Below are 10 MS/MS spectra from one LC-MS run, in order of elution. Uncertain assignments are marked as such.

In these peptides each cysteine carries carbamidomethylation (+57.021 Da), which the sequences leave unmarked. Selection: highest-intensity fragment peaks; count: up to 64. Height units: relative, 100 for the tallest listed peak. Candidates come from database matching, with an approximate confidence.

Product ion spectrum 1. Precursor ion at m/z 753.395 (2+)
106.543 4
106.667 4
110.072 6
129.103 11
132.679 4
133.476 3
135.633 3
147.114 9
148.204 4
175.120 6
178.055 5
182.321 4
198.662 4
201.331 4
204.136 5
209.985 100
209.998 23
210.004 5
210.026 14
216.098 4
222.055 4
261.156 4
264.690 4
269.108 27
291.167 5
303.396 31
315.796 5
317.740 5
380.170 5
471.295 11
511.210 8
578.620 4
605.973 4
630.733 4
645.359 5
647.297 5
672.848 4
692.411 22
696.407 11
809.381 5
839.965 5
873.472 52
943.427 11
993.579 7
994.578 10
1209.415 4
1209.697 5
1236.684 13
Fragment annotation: 110.072 (immonium H), 129.103 (y1-18), 147.114 (y1), 261.156 (y2), 269.108 (b2), 471.295 (y4), 511.210 (b6), 696.407 (y7), 993.579 (y10), 994.578 (y10+i)
Ranking:
1. MHGGGAPVTPGAPLNK at M+2 (prob. 0.85)
2. none of these (prob. 0.15)
PTMs: none
Share of listed intensity explained: 21%
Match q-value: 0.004

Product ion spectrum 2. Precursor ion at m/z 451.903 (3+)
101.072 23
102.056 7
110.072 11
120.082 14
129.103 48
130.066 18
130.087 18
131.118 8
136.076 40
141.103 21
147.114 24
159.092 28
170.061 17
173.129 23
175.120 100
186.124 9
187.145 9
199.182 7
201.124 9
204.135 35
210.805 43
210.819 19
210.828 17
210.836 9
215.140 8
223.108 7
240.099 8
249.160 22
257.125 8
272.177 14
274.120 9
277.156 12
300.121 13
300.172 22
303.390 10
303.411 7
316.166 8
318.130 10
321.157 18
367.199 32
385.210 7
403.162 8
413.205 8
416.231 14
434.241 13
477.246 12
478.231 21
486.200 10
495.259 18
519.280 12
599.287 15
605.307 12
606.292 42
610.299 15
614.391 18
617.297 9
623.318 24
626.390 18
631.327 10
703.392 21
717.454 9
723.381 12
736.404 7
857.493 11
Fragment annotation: 101.072 (immonium Q), 102.056 (immonium E), 129.103 (y1-18), 130.087 (y1-17), 136.076 (immonium Y), 147.114 (y1), 159.092 (immonium W), 186.124 (y2-18), 204.135 (y2), 272.177 (a2), 300.121 (internal-SET-18), 300.172 (b2), 318.130 (internal-SET), 367.199 (y3), 403.162 (internal-WSE), 477.246 (y4-18), 478.231 (y4-17), 495.259 (y4), 599.287 (b5-18), 606.292 (y5-17), 617.297 (b5), 623.318 (y5), 736.404 (y6)
Ranking:
1. IWSETLQQYGK at M+1 (prob. 0.99)
PTMs: none
Share of listed intensity explained: 43%
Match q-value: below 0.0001

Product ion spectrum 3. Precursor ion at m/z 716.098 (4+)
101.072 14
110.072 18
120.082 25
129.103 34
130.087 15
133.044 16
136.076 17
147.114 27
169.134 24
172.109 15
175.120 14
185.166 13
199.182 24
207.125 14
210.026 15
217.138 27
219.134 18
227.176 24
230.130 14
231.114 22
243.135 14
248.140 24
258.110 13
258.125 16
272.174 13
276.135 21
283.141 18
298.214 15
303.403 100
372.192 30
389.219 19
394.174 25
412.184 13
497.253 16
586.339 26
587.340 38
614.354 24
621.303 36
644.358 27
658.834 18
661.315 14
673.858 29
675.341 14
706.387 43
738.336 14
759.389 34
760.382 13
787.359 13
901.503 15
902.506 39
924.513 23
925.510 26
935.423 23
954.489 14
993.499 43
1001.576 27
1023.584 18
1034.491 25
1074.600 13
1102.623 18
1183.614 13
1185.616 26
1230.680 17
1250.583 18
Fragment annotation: 101.072 (a1), 110.072 (immonium H), 120.082 (immonium F), 133.044 (immonium C(cam)), 175.120 (y1), 248.140 (a2), 258.125 (b2-18), 272.174 (y2), 276.135 (b2), 372.192 (b3-17), 389.219 (b3), 497.253 (y8^2), 644.358 (y5), 661.315 (y11^2), 759.389 (y6), 993.499 (y8), 1250.583 (y10)
Ranking:
1. QFLLEQEQEGHTVAPCPHDLVCPR at M+1 (prob. 0.90)
PTMs: only the fixed ones
Share of listed intensity explained: 25%
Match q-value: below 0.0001
Source protein: RE01590p (Dmel\CG13126, Q9VL60)
Location: 314-337

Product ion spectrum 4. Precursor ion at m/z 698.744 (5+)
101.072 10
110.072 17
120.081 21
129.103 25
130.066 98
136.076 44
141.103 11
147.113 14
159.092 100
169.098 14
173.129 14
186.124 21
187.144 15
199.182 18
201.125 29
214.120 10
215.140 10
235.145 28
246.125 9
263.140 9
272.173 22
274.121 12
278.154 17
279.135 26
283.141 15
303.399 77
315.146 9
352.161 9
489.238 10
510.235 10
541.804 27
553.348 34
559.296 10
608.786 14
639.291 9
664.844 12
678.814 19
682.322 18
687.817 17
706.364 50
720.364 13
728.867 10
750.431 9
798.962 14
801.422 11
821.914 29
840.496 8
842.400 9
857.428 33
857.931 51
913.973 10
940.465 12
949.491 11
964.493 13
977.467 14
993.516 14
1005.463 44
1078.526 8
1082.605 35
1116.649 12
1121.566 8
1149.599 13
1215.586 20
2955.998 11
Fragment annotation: 101.072 (immonium Q), 110.072 (immonium H), 120.081 (immonium F), 129.103 (y1-18), 136.076 (immonium Y), 147.113 (y1), 159.092 (immonium W), 187.144 (internal-TL-28), 215.140 (internal-TL), 235.145 (a2), 246.125 (y4-17^2), 263.140 (b2), 274.121 (internal-SW), 278.154 (y2), 283.141 (internal-PGGA), 315.146 (internal-WQ), 510.235 (internal-HEKD), 608.786 (b11^2), 664.844 (y11^2), 678.814 (b13-18^2), 687.817 (b13^2), 706.364 (y6), 720.364 (y12-17^2), 728.867 (y12^2), 821.914 (y13^2), 842.400 (b7), 857.428 (y14^2), 857.931 (y14^2+i), 913.973 (y15^2), 949.491 (y8), 964.493 (y16^2), 977.467 (a8), 1005.463 (b8), 1078.526 (y9), 1215.586 (y10)
Ranking:
1. VYFHHTGYPGGASWTLAWQLHEKDPTMVMK at M+2 (prob. 0.99)
PTMs: none
Share of listed intensity explained: 55%
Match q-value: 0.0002
Source protein: Large ribosomal subunit protein uL13m (mRpL13, Q9VJ38)
Location: 75-104

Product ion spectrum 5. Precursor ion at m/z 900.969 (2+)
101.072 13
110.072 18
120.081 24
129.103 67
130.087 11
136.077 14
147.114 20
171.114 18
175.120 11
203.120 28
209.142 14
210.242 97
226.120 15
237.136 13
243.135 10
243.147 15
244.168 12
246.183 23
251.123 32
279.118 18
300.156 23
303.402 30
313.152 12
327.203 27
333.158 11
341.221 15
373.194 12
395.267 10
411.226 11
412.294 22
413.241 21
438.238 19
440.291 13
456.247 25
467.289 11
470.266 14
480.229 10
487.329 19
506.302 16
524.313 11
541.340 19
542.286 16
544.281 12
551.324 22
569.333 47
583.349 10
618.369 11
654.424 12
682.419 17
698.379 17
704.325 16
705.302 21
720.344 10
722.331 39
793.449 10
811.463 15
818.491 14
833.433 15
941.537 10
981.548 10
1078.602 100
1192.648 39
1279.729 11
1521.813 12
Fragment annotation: 101.072 (immonium Q), 120.081 (immonium F), 129.103 (y1-18), 130.087 (y1-17), 136.077 (immonium Y), 147.114 (y1), 246.183 (y2), 251.123 (a2), 279.118 (b2), 341.221 (internal-QLV), 373.194 (internal-LMQ), 487.329 (y4), 618.369 (y5), 704.325 (b6-18), 705.302 (b6-17), 720.344 (internal-PYSLMQ), 722.331 (b6), 818.491 (y7), 981.548 (y8), 1078.602 (y9), 1192.648 (y10), 1521.813 (y13)
Ranking:
1. FMSNKNPYSLMQLVK at M+1 (prob. 0.99)
PTMs: none
Share of listed intensity explained: 41%
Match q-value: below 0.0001
Source protein: Small ribosomal subunit protein mS29 (mRpS29, Q9W253)
Location: 376-390

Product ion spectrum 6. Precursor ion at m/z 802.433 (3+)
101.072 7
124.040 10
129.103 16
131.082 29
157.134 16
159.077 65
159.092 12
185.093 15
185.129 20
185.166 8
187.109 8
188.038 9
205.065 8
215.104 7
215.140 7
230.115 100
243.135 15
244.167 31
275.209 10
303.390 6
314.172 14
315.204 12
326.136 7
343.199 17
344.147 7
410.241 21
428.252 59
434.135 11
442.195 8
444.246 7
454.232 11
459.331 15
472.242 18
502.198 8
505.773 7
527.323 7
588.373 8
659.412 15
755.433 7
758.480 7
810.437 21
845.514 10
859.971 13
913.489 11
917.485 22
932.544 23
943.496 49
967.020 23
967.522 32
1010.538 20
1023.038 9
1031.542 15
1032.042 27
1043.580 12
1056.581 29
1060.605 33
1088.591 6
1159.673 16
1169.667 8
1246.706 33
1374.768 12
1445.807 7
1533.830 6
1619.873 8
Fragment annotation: 101.072 (immonium Q), 129.103 (y1-18), 131.082 (a2), 157.134 (internal-AL-28), 159.077 (b2), 185.129 (internal-AL), 187.109 (internal-VS), 215.104 (internal-VD), 215.140 (internal-LE-28), 230.115 (b3), 243.135 (internal-LE), 275.209 (y2), 314.172 (internal-ALE), 315.204 (a4), 326.136 (internal-EVD-18), 343.199 (b4), 344.147 (internal-EVD), 444.246 (a5), 454.232 (b5-18), 459.331 (y4), 472.242 (b5), 588.373 (y5), 659.412 (y6), 758.480 (y7), 810.437 (y16^2), 845.514 (y8), 859.971 (y17^2), 917.485 (y18^2), 932.544 (y9), 967.020 (y19^2), 967.522 (y19^2+i), 1023.038 (y20-17^2), 1031.542 (y20^2), 1032.042 (y20^2+i), 1043.580 (y10-17), 1060.605 (y10), 1159.673 (y11), 1246.706 (y12), 1374.768 (y13), 1445.807 (y14), 1619.873 (y16)
Ranking:
1. SAALEVDVSSAQSVQSSVAEALKK at M+1 (prob. 0.99)
PTMs: none
Share of listed intensity explained: 68%
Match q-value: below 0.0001
Source protein: CG3603-PA (CG3603, B4F631)
Location: 57-80

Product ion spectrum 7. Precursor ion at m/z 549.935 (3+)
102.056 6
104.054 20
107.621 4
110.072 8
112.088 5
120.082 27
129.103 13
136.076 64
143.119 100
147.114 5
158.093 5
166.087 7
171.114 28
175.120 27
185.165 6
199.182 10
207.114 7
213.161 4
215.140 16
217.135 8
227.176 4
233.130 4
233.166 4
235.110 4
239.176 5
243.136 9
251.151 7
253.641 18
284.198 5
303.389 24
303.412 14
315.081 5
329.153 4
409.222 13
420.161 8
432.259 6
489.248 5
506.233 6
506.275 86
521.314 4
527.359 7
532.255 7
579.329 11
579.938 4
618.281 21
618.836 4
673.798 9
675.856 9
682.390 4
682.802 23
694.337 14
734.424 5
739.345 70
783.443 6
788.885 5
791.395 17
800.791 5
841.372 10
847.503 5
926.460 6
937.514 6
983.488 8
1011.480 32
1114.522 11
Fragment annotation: 102.056 (immonium E), 104.054 (immonium M), 112.088 (immonium R-17), 120.082 (immonium F), 136.076 (immonium Y), 143.119 (a2), 158.093 (y1-17), 171.114 (b2), 175.120 (y1), 185.165 (internal-VI-28), 207.114 (internal-FS-28), 213.161 (internal-VI), 215.140 (internal-IE-28), 235.110 (internal-FS), 243.136 (internal-IE), 253.641 (y4^2), 284.198 (b3), 409.222 (y3), 489.248 (y4-17), 506.275 (y4), 618.281 (y10^2), 673.798 (y11-18^2), 682.802 (y11^2), 694.337 (y6), 739.345 (y12^2), 788.885 (y13^2), 791.395 (b7), 983.488 (a9), 1011.480 (b9)
Ranking:
1. AVIELENYGMPFSR with a sodium ion in place of a proton (+21.982 Da) (unlocalised) (prob. 0.90)
Source protein: Succinate dehydrogenase [ubiquinone] flavoprotein subunit, mitochondrial (SdhA, Q94523)
Location: 146-159

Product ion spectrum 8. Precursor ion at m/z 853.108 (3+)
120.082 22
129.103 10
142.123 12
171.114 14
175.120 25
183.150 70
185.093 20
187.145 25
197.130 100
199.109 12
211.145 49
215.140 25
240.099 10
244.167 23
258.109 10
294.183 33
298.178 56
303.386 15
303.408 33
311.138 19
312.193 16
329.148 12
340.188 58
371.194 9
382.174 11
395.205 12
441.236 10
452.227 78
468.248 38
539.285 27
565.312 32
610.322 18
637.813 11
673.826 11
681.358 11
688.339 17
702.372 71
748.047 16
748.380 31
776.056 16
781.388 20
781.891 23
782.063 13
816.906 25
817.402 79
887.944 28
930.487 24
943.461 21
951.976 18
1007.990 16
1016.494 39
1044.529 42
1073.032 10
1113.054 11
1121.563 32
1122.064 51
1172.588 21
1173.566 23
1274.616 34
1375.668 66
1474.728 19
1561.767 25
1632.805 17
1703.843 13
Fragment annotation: no assignments
Ranking: no reliable match

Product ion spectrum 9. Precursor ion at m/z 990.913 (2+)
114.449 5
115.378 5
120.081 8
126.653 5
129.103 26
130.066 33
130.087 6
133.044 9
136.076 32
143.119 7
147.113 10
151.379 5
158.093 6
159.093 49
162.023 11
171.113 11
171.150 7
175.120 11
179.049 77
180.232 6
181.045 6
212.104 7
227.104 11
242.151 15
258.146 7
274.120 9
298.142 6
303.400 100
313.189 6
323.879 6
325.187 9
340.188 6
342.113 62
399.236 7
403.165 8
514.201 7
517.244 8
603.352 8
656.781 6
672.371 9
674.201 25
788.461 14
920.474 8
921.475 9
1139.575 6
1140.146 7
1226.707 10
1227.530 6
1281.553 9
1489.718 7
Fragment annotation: 133.044 (immonium C(cam)), 136.076 (immonium Y), 159.093 (immonium W), 179.049 (y1), 258.146 (b2), 342.113 (y2), 403.165 (internal-WSE), 514.201 (y4), 517.244 (b4)
Ranking:
1. KECVSWSEWSWTAYC at M+2 (prob. 0.80)
2. none of these (prob. 0.20)

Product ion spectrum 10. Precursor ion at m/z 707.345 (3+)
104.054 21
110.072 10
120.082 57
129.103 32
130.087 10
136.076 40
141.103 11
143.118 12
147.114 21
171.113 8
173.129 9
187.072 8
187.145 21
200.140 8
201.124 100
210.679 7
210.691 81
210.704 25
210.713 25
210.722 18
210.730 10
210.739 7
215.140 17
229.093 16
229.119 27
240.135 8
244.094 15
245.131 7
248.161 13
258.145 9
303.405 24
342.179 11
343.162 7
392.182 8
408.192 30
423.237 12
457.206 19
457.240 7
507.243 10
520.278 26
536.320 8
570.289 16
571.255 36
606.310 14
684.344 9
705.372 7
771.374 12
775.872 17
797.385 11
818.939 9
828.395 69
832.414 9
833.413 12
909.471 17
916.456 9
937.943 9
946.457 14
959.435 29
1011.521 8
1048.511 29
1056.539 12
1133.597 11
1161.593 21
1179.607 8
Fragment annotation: no assignments
Ranking: no confident match

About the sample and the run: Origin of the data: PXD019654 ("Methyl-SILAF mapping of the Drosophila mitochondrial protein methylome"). The biological source of the sample is Drosophila melanogaster. The protease used was trypsin. Fragmentation = HCD.